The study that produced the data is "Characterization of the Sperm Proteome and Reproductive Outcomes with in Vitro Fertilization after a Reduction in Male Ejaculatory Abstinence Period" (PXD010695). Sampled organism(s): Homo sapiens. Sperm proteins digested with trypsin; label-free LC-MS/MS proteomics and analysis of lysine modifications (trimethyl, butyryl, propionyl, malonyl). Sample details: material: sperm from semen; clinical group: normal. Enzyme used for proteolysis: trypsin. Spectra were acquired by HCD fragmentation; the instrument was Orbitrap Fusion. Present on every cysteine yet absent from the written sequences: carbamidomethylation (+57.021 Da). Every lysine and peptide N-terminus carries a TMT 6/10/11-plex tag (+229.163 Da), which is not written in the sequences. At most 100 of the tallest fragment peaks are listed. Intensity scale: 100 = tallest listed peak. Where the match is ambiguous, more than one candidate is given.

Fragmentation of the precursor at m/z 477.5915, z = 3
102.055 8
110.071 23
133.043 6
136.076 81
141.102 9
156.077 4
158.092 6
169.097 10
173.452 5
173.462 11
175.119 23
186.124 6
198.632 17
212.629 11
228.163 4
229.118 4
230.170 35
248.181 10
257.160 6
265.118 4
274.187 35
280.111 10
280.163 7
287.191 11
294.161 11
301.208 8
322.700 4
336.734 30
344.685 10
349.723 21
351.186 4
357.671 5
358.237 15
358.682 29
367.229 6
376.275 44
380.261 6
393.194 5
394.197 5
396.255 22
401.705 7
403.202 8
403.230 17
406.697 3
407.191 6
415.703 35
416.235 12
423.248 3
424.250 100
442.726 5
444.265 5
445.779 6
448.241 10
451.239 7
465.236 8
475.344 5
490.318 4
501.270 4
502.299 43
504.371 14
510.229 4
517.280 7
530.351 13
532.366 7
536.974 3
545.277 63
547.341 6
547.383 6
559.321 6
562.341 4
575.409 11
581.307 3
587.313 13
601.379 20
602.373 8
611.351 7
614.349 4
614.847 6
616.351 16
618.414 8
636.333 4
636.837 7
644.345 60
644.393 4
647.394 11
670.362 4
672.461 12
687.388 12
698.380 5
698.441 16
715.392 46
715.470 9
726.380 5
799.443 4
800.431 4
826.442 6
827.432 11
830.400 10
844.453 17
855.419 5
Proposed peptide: GHYQ(deam)NVVEVR [likely, 75%]; GHYQN(deam)VVEVR [unlikely, 20%]
Positional isomers that this scan does not fully resolve.
Protein: Semenogelin-1 (SEMG1, P04279); Residues: 218-227; Taxon: Homo sapiens; Precursor neutral mass: 1429.753 Da
Matched peaks for the leading candidate:
* 102.06 = imm E
* 110.07 = imm H
* 136.08 = imm Y
* 158.09 = y1-NH3
* 175.12 = y1
* 212.63 = b2^2
* 229.12 = int(VE)
* 230.17 = cleaved tag
* 257.16 = y2-NH3
* 274.19 = y2
* 287.19 = b1
* 294.16 = b3^2
* 358.68 = b4^2
* 396.26 = a2
* 403.23 = y3
* 406.70 = b5-H2O^2
* 407.19 = b5-NH3^2
* 415.70 = b5^2
* 424.25 = b2
* 465.24 = b6^2
* 502.30 = y4
* 559.32 = a3
* 587.31 = b3
* 698.38 = y6-NH3
* 826.44 = y7-H2O
* 827.43 = y7-NH3
* 830.40 = b5
* 844.45 = y7